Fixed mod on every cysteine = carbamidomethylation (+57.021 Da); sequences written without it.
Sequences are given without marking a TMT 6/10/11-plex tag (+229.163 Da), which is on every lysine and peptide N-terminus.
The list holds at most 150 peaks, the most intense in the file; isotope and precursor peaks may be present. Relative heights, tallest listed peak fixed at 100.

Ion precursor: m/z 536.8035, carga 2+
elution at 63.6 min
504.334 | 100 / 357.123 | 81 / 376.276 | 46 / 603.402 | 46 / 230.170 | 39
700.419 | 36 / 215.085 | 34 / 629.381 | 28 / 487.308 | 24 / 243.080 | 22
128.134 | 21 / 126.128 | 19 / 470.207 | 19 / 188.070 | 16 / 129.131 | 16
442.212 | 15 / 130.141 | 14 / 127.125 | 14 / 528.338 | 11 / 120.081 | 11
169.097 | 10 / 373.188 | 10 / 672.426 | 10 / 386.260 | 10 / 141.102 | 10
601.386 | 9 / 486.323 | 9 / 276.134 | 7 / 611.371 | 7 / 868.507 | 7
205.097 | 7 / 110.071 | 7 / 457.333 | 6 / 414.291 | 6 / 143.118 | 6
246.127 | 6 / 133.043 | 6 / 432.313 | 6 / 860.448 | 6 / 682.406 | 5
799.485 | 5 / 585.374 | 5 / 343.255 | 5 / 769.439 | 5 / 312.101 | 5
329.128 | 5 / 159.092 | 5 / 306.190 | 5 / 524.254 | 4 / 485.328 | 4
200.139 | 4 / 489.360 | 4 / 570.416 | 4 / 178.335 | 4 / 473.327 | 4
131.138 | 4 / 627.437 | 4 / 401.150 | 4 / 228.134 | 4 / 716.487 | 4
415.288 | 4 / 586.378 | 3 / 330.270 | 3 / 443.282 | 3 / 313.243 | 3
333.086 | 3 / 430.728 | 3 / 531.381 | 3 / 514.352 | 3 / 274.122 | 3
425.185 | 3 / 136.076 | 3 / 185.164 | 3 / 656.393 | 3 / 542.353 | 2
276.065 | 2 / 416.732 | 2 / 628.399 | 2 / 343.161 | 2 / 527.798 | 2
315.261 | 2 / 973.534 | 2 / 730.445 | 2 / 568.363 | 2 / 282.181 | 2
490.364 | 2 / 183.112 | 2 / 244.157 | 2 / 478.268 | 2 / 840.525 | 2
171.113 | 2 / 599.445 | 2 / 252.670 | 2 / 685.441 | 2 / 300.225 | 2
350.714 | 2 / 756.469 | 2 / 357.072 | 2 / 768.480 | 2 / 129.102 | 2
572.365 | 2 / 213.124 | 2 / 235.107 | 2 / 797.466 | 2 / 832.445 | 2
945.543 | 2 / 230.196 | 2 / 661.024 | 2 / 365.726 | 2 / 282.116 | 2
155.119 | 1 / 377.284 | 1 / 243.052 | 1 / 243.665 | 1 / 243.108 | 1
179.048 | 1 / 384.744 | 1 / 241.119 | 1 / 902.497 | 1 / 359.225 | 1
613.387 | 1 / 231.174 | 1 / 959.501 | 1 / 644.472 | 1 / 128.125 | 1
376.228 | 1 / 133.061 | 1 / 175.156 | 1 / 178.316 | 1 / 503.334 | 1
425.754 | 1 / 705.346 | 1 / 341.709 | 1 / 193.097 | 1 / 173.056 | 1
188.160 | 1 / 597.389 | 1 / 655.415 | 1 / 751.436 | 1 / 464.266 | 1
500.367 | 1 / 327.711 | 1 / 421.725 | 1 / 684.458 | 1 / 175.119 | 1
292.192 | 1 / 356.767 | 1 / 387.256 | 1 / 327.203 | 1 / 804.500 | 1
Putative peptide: LANTAPAW
Confidence: 0.99
Runners-up: -
Modifications: only the fixed ones | Molecular formula: C47[13C]4H78N11[15N]O13 | Monoisotopic mass: 1071.5916 Da | Explained intensity: 29% | Bond coverage: 7 of 7 | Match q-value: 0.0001 | Protein: SWI/SNF-related matrix-associated actin-dependent regulator of chromatin subfamily B member 1 (SMARCB1, Q12824) | Position in protein: 378-385 | Organism: Homo sapiens | Observed mass: 1071.592 Da | Residues the ladder does not order: none
Fragment assignments: cleaved tag (230.170) | b5 (700.419) | b4 (629.381) | tag reporter (128.134) | tag reporter (126.128) | tag reporter (129.131) | tag reporter (130.141) | tag reporter (127.125) | b3 (528.338) | y3 (373.188) | a5 (672.426) | a4 (601.386) | y2 (276.134) | b4-H2O (611.371) | b7 (868.507) | y1 (205.097) | b2 (414.291) | b5-H2O (682.406) | b1 (343.255) | imm. W (159.092) | tag reporter (131.138) | prec-H2O 2+ (527.798) | a1 (315.261) | b6 (797.466) | cleaved tag M+1 (231.174) | tag reporter (128.125)

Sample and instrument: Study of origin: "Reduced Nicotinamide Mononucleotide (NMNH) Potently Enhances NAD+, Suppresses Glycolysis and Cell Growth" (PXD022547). Sample origin: Homo sapiens. The sample: material: cultured cells. The enzyme used for digestion was trypsin. Mass spectrometer: Orbitrap Fusion Lumos. Fragmentation method: HCD.